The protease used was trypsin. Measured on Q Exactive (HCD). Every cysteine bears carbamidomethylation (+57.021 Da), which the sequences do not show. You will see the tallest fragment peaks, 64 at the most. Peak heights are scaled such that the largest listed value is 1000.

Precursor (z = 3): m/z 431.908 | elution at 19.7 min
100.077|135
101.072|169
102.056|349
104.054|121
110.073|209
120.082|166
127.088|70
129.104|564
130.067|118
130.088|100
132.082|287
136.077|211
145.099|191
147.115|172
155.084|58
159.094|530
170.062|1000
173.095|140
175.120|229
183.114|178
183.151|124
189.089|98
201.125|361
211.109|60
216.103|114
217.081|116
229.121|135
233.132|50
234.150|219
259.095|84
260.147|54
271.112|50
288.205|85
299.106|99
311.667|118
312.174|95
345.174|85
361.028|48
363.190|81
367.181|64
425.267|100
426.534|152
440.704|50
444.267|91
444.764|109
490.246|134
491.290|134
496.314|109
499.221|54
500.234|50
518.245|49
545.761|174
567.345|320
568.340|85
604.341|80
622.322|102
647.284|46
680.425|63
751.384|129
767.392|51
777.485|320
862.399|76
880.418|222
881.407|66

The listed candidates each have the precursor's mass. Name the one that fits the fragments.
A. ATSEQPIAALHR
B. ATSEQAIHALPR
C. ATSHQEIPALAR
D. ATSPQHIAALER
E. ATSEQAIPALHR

A = ATSEQPIAALHR.

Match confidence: almost certain
Matched peaks:
175.120 → y1
312.174 → y2
425.267 → y3
496.314 → y4
567.345 → y5
680.425 → y6
777.485 → y7
173.095 → b2
444.764 → y8-17^2+
155.084 → b2-18
499.221 → b5-18
145.099 → a2
101.072 → Imm-Q
102.056 → Imm-E
110.073 → Imm-H